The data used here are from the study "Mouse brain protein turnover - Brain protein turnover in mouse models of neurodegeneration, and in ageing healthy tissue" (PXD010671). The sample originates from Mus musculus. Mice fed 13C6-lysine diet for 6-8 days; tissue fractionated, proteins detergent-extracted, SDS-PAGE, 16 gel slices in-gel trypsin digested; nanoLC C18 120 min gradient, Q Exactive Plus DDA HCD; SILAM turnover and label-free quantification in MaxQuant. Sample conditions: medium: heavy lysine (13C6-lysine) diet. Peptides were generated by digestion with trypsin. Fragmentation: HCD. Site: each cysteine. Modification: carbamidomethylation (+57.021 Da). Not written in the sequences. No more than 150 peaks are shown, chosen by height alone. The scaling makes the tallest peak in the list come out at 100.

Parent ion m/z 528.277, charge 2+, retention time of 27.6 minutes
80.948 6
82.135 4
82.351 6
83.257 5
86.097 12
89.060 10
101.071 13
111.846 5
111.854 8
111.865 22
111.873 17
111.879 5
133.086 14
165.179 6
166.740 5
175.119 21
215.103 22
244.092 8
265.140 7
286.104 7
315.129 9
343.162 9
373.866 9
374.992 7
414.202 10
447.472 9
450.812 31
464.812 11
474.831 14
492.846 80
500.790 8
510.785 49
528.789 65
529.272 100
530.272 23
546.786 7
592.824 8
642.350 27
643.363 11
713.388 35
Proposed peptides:
1) VDQALPQER - 99%
Formula: C44H74N14O16
Calculated mass: 1054.5407 Da
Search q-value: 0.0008
From protein: Disco interacting protein 2 homolog C (Dip2c, E9PWR4)
Protein positions: 54-62
Organism: Mus musculus
Neutral mass: 1054.539 Da
Residues whose order the peaks leave open: V1-D2, P6-E8
Annotation: [(86.097, "immonium L/I"), (101.071, "immonium Q"), (175.119, "y1"), (215.103, "b2"), (265.140, "y4^2"), (315.129, "internal-DQA"), (343.162, "b3"), (414.202, "b4"), (642.350, "y5"), (713.388, "y6")]